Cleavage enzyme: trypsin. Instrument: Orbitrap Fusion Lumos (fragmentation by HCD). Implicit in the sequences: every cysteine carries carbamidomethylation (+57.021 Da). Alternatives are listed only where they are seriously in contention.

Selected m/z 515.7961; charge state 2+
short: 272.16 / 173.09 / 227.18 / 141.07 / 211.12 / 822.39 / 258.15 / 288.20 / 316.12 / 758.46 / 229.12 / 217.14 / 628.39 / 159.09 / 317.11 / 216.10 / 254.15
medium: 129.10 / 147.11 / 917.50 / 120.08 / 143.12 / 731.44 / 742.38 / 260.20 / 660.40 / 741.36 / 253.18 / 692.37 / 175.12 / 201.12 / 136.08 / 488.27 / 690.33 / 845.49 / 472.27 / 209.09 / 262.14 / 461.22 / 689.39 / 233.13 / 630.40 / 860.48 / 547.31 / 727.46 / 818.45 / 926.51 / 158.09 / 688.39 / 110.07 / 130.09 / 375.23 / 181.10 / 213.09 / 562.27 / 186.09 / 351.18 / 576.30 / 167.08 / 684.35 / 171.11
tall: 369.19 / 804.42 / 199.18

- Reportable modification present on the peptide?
  Nope.

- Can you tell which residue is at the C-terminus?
  Lysine, i.e. K.

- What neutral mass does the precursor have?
  Using (m/z − 1.00728) × 2, the mass is 1029.578 Da.

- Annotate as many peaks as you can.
  147.11 y(1) +K | 260.20 y(2) +L | 375.23 y(3) +D | 576.30 y(5) +NS | 689.39 y(6) +I | 804.42 y(7) +D | 917.50 y(8) +L | 227.18 b(2) +IL | 129.10 y(1)-H2O | 130.09 y(1)-NH3 | 199.18 a(2) | 317.11 int(NSD)

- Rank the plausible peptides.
  - ILDINSDLK (confident, 99%)

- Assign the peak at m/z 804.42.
  What appears at m/z 804.42 is y(7), namely the last 7 residues (DINSDLK), charge 1+.